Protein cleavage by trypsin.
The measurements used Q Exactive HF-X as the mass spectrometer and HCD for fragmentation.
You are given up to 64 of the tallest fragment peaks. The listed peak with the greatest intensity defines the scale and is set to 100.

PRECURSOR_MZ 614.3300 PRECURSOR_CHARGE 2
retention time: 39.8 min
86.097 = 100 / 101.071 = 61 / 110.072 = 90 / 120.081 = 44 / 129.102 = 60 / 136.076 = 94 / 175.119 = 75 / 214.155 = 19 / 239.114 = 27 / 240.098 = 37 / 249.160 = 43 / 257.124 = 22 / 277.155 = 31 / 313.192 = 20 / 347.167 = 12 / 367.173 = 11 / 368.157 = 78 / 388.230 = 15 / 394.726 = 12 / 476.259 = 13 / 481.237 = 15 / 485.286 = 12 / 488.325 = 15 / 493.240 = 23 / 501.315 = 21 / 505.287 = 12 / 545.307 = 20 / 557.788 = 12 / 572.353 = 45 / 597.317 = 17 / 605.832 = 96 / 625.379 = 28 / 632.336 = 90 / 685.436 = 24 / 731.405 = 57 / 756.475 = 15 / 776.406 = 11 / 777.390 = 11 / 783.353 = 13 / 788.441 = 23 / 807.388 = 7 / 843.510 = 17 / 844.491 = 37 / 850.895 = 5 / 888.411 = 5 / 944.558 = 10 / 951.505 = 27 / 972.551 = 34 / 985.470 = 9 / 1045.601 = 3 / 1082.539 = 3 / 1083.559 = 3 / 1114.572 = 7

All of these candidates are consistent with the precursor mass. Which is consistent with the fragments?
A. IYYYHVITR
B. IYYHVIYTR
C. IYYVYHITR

A fits best.

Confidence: near certain, 99%
Marked peaks: 86.097 (imm(L/I)) | 110.072 (imm(H)) | 136.076 (imm(Y)) | 175.119 (y1+) | 249.160 (a2+) | 277.155 (b2+) | 313.192 (y5++) | 394.726 (y6++) | 476.259 (y7++) | 488.325 (y4+) | 557.788 (y8++) | 625.379 (y5+) | 788.441 (y6+) | 951.505 (y7+) | 1114.572 (y8+)
Probably co-isolated: VLRKEPATTSALALVNR, charge 3, m/z 613.70; its peaks: 388.230 (y3+) | 501.315 (y4+) | 572.353 (y5+) | 685.436 (y6+) | 756.475 (y7+) | 843.510 (y8+) | 944.558 (y9+) | 1045.601 (y10+)